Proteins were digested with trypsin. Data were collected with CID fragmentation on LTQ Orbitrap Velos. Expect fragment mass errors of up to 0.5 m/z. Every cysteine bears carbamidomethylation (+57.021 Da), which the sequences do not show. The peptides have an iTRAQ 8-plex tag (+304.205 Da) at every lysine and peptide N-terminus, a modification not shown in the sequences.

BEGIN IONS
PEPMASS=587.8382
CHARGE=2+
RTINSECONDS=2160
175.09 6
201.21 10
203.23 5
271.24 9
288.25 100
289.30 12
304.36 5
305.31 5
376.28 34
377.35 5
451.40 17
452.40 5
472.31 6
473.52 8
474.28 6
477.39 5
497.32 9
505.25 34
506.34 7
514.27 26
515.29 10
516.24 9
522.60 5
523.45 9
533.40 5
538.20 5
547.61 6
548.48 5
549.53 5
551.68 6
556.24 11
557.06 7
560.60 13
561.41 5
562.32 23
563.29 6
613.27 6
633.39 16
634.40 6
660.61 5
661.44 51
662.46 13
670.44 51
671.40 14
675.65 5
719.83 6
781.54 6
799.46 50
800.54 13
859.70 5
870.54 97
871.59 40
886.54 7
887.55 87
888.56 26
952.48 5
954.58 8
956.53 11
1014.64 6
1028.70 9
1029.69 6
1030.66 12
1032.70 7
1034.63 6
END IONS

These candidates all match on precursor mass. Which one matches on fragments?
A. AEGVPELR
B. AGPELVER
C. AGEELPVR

Choose A, AEGVPELR. b and y ions matched: 11 for A, 6 for B and 5 for C.

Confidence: secure, 99%
Ions assigned: y1 175.09, y2-NH3 271.24, y2 288.25, b1 376.28, b1 isotope 377.35, a2 477.39, y4-NH3 497.32, b2 505.25, b2 isotope 506.34, y4 514.27, y4 isotope 515.29, b3 562.32, b3 isotope 563.29, a4 633.39, b4 661.44, b4 isotope 662.46, y6 670.44, y6 isotope 671.40, y7-H2O 781.54, y7 799.46, y7 isotope 800.54, b6 887.55, b6 isotope 888.56